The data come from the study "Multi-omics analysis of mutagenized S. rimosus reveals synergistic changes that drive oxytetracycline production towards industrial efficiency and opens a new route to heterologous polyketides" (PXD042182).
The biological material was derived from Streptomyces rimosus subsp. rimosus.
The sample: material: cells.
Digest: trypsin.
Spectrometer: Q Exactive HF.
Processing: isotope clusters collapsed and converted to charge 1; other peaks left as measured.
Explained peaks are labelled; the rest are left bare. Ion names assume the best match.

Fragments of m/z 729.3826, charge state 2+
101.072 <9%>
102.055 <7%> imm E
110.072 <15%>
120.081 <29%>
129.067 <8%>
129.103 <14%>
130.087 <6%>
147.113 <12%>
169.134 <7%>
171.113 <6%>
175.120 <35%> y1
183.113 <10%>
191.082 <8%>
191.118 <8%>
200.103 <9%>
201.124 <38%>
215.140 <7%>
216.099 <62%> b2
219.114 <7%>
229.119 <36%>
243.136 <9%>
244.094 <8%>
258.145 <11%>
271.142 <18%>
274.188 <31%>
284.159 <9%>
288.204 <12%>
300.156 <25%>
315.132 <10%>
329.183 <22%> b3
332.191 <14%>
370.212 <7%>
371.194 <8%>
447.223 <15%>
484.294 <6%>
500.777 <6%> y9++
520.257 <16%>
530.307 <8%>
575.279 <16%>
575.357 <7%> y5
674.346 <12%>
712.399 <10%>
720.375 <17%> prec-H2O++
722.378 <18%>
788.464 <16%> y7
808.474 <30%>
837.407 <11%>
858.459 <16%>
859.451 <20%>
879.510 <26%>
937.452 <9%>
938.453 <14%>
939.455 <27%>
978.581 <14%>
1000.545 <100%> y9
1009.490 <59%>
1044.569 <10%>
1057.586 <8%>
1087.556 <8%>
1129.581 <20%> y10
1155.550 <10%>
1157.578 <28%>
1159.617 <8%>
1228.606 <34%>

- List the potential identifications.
  TNIEPDNVVVTTR, probability 99%